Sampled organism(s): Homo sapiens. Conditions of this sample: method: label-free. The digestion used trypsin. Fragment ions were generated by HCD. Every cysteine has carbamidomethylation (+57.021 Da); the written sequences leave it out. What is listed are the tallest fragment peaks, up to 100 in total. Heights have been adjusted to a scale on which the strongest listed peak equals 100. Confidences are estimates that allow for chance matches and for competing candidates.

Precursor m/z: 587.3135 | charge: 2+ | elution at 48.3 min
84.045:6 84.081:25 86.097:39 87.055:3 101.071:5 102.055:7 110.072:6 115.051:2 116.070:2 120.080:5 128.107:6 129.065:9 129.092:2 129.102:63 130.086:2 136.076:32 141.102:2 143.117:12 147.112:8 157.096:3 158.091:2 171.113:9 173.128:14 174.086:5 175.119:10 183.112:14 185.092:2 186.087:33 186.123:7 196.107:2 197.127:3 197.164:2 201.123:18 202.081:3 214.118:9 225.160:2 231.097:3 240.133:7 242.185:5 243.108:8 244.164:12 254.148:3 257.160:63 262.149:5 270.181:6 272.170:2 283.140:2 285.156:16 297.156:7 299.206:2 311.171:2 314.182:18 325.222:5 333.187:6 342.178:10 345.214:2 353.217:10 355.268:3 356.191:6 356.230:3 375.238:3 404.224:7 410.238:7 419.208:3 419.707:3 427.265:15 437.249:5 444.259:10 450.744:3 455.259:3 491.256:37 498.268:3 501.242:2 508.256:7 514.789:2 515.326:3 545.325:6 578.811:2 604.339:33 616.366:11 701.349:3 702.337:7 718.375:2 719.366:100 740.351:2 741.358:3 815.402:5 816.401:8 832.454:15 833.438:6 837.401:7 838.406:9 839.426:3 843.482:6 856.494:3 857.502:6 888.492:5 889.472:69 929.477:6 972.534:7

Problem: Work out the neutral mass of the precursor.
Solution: 1172.612 Da, from (m/z − 1.00728) × 2.

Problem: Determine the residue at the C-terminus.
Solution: R (arginine).

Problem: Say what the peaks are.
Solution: 719.366 y(7) | 889.472 y(9) | 129.102 internal GV-CO | 257.160 a(4) | 86.097 immonium L/I | 491.256 y(5) | 604.339 y(6) | 186.087 b(3) | 201.123 internal LS | 314.182 a(5) | 285.156 b(4) | 832.454 y(8) | 427.265 a(6) | 173.128 internal LS-CO | 183.112 internal LS-H2O | 143.117 internal GL-CO | 175.119 y(1) | 342.178 b(5) | 171.113 internal GL | 129.065 b(2) | 214.118 internal GGV | 702.337 y(7)-NH3 | 404.224 y(4) | 333.187 y(3) | 270.181 internal VGL | 262.149 y(2) | 101.071 a(2) | 437.249 b(6)-H2O | 157.096 internal GV | 455.259 b(6) | 87.055 internal GG-CO | 701.349 y(7)-H2O | 115.051 internal GG | 158.091 a(3)

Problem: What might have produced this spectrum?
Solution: AGGVGLN(deam)LSAASR (99%)

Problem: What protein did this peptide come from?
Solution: Helicase-like transcription factor (HLTF, Q14527), residues 914 to 926.

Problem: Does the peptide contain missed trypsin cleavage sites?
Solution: No.

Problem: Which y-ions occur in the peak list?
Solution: y1, y2, y3, y4, y5, y6, y7, y8 and y9.

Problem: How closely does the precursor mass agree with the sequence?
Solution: Calc. m/z 587.3148, error -2.1 ppm.